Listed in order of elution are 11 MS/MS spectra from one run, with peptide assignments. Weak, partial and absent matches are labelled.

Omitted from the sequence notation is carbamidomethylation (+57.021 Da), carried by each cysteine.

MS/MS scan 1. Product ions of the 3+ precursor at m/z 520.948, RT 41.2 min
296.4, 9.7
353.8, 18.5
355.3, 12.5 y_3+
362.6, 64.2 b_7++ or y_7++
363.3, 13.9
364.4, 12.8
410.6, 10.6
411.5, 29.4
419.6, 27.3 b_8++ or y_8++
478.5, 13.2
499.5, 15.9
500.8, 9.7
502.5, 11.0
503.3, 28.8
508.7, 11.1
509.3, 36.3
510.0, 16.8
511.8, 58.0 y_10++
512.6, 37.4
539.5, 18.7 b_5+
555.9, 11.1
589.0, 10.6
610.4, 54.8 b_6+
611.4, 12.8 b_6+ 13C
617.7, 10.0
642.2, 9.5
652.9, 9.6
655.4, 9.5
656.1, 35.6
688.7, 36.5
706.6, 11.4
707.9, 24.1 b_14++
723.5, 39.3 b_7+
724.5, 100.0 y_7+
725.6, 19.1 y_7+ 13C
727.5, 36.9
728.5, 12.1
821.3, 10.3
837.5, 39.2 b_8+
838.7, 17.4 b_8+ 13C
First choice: RLGPDALNPGSQAHK
How sure: 0.99
Theoretical neutral mass: 1559.8168 Da | Matched intensity: 50% | Residues the ladder does not order: R1-D5, P9-Q12, A13-H14

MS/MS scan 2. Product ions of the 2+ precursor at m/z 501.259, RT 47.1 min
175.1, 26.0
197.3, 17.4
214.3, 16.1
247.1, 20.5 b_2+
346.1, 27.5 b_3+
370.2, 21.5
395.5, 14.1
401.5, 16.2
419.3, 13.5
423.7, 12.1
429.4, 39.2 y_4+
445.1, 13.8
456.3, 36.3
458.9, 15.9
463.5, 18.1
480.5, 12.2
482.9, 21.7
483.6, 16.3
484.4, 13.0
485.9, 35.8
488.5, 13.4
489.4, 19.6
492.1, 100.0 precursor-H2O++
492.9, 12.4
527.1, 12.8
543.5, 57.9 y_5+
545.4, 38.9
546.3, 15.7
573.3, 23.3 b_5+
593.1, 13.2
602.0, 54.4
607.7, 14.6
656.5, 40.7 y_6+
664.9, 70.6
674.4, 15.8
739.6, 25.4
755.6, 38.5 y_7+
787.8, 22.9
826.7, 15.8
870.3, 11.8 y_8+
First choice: MDVLNPNAK
How sure: 0.85
Alternative assignments: none of these [0.15]
Theoretical neutral mass: 1000.5012 Da | Matched intensity: 35% | Residues the ladder does not order: P6-K9

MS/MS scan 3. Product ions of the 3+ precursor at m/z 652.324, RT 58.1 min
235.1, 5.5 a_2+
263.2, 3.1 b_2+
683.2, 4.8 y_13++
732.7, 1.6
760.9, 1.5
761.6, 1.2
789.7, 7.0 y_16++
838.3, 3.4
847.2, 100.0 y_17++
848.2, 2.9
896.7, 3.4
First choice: YVDGGVAAVASTDFRDSPK
How sure: 0.90
Theoretical neutral mass: 1953.9432 Da | Matched intensity: 90% | Residues the ladder does not order: Y1-V2, G4-V6, A7-K19

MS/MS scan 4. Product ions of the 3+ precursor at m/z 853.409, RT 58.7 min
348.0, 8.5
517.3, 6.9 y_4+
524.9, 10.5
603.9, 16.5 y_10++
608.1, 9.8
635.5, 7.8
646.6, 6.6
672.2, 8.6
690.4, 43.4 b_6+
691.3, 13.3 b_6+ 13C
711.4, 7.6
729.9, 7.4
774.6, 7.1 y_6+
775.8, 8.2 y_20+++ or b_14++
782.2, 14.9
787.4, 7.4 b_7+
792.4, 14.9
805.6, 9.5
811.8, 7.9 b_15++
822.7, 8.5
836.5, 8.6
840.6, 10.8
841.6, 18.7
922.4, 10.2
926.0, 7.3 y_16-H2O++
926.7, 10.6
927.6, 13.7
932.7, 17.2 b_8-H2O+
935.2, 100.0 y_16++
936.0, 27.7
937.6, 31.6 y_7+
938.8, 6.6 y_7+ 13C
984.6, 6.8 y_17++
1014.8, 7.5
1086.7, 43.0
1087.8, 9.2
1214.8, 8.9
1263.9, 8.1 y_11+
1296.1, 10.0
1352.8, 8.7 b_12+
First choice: AYKDIVPYSEEGPTAYEQNEVR
How sure: 0.90
Theoretical neutral mass: 2557.1973 Da | Matched intensity: 50% | Residues the ladder does not order: A1-I5, Y8-E11, P13-A15, E17-Q18, N19-R22

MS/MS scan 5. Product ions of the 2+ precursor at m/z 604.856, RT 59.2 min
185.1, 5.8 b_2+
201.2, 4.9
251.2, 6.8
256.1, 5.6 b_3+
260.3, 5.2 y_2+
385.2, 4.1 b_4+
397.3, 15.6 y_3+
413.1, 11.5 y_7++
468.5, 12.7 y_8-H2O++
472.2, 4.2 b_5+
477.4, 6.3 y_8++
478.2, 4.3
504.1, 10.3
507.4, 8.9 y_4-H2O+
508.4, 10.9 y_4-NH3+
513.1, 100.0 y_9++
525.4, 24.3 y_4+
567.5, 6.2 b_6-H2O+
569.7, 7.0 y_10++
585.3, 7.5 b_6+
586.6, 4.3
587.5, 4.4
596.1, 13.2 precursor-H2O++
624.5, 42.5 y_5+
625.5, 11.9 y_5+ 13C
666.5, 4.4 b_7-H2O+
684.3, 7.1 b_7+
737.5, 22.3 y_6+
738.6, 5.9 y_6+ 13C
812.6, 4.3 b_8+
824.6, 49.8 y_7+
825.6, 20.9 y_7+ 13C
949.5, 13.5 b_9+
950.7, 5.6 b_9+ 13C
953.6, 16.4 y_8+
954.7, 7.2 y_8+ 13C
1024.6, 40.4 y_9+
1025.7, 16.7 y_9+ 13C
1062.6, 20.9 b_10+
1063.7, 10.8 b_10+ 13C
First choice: AIAESLVQHLK
How sure: 0.99
Theoretical neutral mass: 1207.6925 Da | Matched intensity: 94% | Residues the ladder does not order: none

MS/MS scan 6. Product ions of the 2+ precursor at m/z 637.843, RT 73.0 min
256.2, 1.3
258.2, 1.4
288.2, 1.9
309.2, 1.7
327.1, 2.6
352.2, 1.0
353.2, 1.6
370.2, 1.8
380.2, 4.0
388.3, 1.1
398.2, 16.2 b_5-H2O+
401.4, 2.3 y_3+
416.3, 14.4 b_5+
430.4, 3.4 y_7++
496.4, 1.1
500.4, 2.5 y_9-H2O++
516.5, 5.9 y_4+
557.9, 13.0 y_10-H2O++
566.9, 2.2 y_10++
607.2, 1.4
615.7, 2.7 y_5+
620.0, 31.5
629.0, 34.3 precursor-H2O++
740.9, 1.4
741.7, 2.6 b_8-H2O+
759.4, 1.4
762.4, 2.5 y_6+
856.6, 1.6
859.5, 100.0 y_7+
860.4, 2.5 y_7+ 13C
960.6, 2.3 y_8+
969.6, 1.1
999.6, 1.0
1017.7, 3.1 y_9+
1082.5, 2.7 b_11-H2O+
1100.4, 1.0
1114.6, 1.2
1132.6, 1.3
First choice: AADGTPFVDIIR
How sure: 0.99
Theoretical neutral mass: 1273.6667 Da | Matched intensity: 77% | Residues the ladder does not order: I10-R12

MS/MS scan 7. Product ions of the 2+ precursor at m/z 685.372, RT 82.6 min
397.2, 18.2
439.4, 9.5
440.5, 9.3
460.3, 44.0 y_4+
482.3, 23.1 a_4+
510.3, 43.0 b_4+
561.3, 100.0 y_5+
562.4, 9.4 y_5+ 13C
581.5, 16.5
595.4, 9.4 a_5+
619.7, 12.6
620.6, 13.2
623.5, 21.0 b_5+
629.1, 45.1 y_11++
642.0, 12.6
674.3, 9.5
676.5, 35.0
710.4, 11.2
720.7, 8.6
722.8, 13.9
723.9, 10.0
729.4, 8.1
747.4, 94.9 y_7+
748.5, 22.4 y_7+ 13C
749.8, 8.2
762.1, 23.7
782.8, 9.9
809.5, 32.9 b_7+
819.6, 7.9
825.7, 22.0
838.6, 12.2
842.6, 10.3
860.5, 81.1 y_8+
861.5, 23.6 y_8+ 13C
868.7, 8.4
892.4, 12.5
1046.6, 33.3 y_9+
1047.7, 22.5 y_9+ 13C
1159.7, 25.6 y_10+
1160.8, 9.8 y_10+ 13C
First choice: IPLWLADTPMGR
How sure: 0.50
Alternative assignments: IPIWLADTPMGR [0.50]
The I/L forms fit the peaks equally well.

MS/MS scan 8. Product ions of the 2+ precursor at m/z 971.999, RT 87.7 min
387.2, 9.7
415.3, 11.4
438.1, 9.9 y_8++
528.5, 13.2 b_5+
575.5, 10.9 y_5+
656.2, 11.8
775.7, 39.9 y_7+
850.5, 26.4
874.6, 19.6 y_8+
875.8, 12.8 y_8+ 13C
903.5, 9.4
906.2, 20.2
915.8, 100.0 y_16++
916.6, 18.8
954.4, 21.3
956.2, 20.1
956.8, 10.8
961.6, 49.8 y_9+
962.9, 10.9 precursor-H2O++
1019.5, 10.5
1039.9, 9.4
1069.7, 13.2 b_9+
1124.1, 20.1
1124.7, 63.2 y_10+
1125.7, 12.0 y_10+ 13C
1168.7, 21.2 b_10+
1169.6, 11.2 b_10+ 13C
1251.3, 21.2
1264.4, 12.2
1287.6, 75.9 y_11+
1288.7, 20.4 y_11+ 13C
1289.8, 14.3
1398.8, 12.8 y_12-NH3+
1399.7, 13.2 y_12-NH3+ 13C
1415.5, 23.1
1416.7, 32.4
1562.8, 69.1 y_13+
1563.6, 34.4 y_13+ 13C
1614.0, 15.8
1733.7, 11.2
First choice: IPGIFQYYSVAEDELAK
How sure: 0.99
Theoretical neutral mass: 1941.9724 Da | Matched intensity: 65% | Residues the ladder does not order: P2-I4, A11-E12, D13-K17

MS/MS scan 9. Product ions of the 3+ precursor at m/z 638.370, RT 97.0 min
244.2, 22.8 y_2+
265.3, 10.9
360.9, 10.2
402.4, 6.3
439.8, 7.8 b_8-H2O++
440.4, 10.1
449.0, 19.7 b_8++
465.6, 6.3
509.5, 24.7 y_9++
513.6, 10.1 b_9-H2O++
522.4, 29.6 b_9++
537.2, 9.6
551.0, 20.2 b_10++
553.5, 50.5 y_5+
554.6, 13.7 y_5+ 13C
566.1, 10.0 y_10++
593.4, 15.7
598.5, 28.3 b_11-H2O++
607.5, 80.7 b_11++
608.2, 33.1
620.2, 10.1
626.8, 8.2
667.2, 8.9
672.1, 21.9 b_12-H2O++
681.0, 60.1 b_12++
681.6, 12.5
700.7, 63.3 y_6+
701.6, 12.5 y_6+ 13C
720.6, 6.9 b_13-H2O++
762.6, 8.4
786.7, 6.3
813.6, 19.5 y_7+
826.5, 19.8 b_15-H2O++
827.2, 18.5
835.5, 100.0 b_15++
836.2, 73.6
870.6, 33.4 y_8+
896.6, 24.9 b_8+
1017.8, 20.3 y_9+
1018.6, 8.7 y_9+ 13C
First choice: ADRETPLIFGLFPVLPK
How sure: 0.90
Theoretical neutral mass: 1912.0822 Da | Matched intensity: 74% | Residues the ladder does not order: A1-L7, P13-L15, P16-K17

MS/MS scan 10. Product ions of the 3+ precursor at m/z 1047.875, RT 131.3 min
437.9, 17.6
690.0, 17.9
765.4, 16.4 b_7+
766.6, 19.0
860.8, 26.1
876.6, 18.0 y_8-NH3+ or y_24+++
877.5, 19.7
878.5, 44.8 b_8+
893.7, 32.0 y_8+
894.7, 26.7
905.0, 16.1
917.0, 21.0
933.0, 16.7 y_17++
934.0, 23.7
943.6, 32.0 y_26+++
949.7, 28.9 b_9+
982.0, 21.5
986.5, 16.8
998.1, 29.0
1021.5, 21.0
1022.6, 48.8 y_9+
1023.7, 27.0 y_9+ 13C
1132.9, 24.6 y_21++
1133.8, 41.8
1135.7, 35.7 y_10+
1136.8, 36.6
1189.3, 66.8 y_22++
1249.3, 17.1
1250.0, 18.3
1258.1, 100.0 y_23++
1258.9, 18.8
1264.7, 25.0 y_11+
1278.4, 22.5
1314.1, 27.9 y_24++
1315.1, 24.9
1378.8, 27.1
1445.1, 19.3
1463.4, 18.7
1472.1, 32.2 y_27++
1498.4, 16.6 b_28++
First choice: AQDTVLHLAAQEGSVEDLELEDVLKAGYK
How sure: 0.99
Theoretical neutral mass: 3140.5877 Da | Matched intensity: 53% | Residues the ladder does not order: A1-Q2, T4-V5, A10-E12, G13-L18, D22-Y28

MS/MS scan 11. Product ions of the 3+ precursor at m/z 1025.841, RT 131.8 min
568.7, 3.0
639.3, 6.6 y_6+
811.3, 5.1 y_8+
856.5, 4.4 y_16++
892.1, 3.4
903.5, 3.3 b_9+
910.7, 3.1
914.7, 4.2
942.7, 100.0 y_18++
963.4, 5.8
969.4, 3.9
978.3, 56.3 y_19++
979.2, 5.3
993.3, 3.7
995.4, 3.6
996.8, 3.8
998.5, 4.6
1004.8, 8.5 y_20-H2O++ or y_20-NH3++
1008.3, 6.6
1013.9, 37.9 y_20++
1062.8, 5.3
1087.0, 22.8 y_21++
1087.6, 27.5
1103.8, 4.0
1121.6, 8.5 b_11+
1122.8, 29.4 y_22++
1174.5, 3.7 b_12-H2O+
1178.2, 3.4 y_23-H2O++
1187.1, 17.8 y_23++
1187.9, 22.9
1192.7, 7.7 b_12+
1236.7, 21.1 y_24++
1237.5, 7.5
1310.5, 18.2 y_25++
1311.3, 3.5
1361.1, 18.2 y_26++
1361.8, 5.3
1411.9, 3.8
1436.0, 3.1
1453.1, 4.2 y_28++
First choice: AVGQTFVEAFAAGDCQVILTSVGDHGNVGR
How sure: 0.90
Theoretical neutral mass: 3074.4880 Da | Matched intensity: 74% | Residues the ladder does not order: A1-V2, G3-Q4, G13-D14, C15-V22, G23-D24, H25-R30

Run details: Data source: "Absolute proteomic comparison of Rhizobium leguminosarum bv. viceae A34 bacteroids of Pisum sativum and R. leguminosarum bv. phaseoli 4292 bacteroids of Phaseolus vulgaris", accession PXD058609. Bacteroid proteomes of near isogenic Rhizobium leguminosarum strains were compared between pea nodules (bv. viciae A34) and common bean nodules (bv. phaseoli 4292). Absolute protein abundance was measured with a Hi3 spike-in standard, using three biological replicates each run three times. Conditions of this sample: material: root nodule bacteroids. Proteins were digested with trypsin. Measured on LTQ Orbitrap (CID). The fragment scans are low resolution (about ±0.5 m/z).